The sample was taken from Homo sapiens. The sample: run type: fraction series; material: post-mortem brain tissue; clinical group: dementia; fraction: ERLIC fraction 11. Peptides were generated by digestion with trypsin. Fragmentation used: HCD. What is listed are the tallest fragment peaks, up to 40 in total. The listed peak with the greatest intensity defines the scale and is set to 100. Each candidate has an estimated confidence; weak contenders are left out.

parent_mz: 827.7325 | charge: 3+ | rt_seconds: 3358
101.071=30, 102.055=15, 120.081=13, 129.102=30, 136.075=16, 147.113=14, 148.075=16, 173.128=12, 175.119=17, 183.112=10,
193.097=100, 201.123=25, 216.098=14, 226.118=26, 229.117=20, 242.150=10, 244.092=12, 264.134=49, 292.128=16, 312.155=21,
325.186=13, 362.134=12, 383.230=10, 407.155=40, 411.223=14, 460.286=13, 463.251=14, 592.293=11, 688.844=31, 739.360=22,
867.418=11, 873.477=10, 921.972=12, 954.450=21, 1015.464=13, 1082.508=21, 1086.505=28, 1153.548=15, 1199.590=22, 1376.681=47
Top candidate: LSELDDRADALQAGASQFESSAAK at M+1
Match confidence: favoured
Not ruled out: LSELDDRADALQ(+0.98)AGASQFESSAAK, outside chance
Taxon: Homo sapiens
Precursor neutral mass: 2480.176 Da (M+1 peak)
Ions assigned (best match): {"101.07": "immonium Q", "102.06": "immonium E", "120.08": "immonium F", "129.10": "y1-H2O", "147.11": "y1", "173.13": "a2", "183.11": "b2-H2O", "201.12": "b2", "216.10": "int(SQ)", "229.12": "int(LD)", "242.15": "int(LQ)", "312.16": "b3-H2O", "463.25": "y5", "592.29": "y6", "688.84": "y14-H2O^2+", "739.36": "y7", "867.42": "y8", "954.45": "y9", "1015.46": "b9", "1082.51": "y11", "1086.51": "b10", "1153.55": "y12", "1199.59": "b11", "1376.68": "y14-H2O"}